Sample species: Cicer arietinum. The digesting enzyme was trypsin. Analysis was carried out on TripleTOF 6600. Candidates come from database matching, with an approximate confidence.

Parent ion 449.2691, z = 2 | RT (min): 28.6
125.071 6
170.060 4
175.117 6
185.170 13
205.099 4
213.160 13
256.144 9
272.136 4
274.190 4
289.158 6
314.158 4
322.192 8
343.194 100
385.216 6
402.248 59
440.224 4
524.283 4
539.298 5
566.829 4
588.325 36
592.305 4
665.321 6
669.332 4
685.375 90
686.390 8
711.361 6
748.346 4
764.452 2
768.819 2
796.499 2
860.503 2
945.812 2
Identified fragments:
ion	m/z
y1 +R	175.117
y3 +GG	289.158
y4 +I	402.248
y5 +W	588.325
y6 +P	685.375
y6 2+	343.194
b2 +IV	213.160
y3-NH3	272.136
y4-NH3	385.216
First choice: IVPWIGGR, very high
Mods: none; Explained intensity: 75%; Bond coverage: 5 of 7; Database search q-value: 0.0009; From protein: Uncharacterized protein LOC101503468 isoform X1 (LOC101503468, A0A1S2YZH4); Location: 831-838; Taxon: Cicer arietinum